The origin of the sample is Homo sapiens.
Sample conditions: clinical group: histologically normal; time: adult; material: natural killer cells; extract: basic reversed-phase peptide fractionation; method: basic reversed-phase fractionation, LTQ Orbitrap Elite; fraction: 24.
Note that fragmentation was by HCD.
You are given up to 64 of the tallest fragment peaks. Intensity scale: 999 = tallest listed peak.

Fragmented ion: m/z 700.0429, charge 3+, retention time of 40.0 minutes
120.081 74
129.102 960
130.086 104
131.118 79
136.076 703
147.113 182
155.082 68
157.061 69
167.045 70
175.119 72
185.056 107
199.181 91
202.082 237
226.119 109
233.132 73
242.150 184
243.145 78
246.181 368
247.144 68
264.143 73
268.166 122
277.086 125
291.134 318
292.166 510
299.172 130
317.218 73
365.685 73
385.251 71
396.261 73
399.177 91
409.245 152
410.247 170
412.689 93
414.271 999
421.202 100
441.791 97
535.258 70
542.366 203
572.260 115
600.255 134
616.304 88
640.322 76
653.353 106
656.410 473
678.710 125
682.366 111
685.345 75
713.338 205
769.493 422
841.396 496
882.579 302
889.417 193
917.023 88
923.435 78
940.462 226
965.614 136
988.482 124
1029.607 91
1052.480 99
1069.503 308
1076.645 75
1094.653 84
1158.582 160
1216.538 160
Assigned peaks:
| m/z | ion |
|---|---|
| 120.081 | imm F |
| 129.102 | y1-H2O |
| 130.086 | y1-NH3 |
| 147.113 | y1 |
| 155.082 | int. PG |
| 185.056 | b2-NH3 |
| 202.082 | b2 |
| 242.150 | int. LQ |
| 243.145 | int. NK |
| 268.166 | int. PGL |
| 277.086 | int. EM[+15.9949] |
| 317.218 | y3 |
| 385.251 | y7^2+ |
| 396.261 | y4-H2O |
| 399.177 | int. FNH |
| 412.689 | b7-NH3^2+ |
| 414.271 | y4 |
| 421.202 | b7^2+ |
| 441.791 | y8^2+ |
| 535.258 | b9^2+ |
| 542.366 | y5 |
| 572.260 | a5 |
| 600.255 | b5 |
| 656.410 | y6 |
| 678.710 | parent-CH4SO^3+ |
| 685.345 | a6 |
| 713.338 | b6 |
| 769.493 | y7 |
| 841.396 | b7 |
| 882.579 | y8 |
| 923.435 | b8-NH3 |
| 940.462 | b8 |
| 965.614 | y9-CH4SO |
| 1029.607 | y9 |
| 1052.480 | b9-NH3 |
| 1069.503 | b9 |
| 1094.653 | y10-CH4SO |
| 1216.538 | b10 |
Match: SNFNHLQVEM[+15.9949]ILNKPGLK [very strong, 99%]
Modifications: oxidation on M10 | Molecular formula: C93H152N26O27S | Theoretical neutral mass: 2097.1041 Da | Precursor error: +1.3 ppm | Bond coverage: 13 of 17 | Protein: Aldo-keto reductase family 1 member B1 (AKR1B1, P15121) | Species: Homo sapiens | Observed mass: 2097.107 Da